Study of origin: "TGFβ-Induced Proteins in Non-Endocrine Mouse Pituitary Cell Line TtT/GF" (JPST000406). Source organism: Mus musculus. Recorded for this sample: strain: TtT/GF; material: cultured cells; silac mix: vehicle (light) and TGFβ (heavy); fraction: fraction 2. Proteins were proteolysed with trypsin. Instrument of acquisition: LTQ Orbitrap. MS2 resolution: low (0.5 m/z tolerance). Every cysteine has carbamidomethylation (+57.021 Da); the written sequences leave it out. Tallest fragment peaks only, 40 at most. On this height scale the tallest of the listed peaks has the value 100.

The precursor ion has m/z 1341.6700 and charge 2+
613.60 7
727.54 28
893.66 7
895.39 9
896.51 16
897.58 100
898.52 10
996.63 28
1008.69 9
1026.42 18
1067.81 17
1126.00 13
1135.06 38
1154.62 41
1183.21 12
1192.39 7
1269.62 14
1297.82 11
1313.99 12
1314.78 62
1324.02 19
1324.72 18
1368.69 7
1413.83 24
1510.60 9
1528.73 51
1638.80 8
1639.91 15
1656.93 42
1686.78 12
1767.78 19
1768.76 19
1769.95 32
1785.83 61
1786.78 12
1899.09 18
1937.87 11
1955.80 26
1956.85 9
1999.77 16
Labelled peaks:
897.58,y8+
1314.78,y12+
1785.83,b17+
1528.73,y14+ or b14+
1656.93,y15+
1154.62,b11+ or y11+
1135.06,y21++
1769.95,y16+
996.63,y9+
727.54,y6+
1955.80,b19+
1413.83,y13+
1768.76,b17-H2O+ M+1
1767.78,b17-H2O+
1026.42,b10+
1899.09,y17+
1067.81,y10+
1999.77,y18+
896.51,b9-NH3+
1639.91,y15-NH3+
1269.62,b12+
1686.78,b16+
1786.78,b17+ M+1
1183.21,y22-H2O++
1937.87,b19-H2O+
898.52,y8+ M+1
1956.85,b19+ M+1
895.39,b9-H2O+
1510.60,b14-H2O+
1008.69,b10-H2O+
1638.80,y15-H2O+
613.60,y5+
1192.39,y22++
893.66,b17++
1368.69,b13+
Possible identities:
* AVENPTATEIQDVCSAVGLNAFLEK(+6.02)	0.99
PTMs: a heavy SILAC label on K25
Formula: C109[13C]6H186N30O41S
Explained intensity: 92%
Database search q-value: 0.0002
Observed mass: 2681.325 Da
Order taken from the database: A1-E3, P5-A7, Q11-D12, C14-S15, G18-L19, A21-K25